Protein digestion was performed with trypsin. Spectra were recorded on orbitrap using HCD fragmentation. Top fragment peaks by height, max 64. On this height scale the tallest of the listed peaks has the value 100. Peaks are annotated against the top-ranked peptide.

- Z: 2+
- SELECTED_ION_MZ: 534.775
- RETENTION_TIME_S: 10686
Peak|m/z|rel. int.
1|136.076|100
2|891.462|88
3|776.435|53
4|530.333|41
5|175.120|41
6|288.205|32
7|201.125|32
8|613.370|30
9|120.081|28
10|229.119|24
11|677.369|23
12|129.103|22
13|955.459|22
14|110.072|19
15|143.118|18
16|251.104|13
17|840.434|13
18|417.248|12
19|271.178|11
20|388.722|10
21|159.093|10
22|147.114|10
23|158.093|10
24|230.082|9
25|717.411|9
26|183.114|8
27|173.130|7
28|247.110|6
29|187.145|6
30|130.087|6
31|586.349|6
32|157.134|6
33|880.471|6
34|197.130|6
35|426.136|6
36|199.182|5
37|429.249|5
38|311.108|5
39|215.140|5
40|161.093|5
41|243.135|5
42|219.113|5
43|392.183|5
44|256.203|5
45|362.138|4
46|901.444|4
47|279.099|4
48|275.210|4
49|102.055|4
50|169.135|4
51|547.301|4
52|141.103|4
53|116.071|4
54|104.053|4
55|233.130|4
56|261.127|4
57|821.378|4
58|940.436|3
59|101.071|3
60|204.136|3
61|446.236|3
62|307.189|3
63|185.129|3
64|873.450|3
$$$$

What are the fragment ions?
y1 = 175.12, y2 = 288.21, y3 = 417.25, y4 = 530.33, y5 = 677.37, y6 = 840.43, y7 = 955.46, b2 = 229.12, b3 = 392.18, y1-NH3 = 158.09, y2-NH3 = 271.18, y5-CH4SO = 613.37, y6-CH4SO = 776.44, y7-CH4SO = 891.46, a2 = 201.13, internal LE-CO = 215.14, internal LE = 243.14, internal DY-CO = 251.10, internal M[+15.9949]L = 261.13, internal DY = 279.10, internal YM[+15.9949] = 311.11, internal DYM[+15.9949] = 426.14, imm. E = 102.06, imm. M = 104.05, imm. Y = 136.08

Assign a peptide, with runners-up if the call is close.
IDYM[+15.9949]LELR, 99%

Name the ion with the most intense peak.
m/z: 136.076 | Ion: imm. Y | Description: the immonium ion of tyrosine

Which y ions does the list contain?
y1, y2, y3, y4, y5, y6 and y7.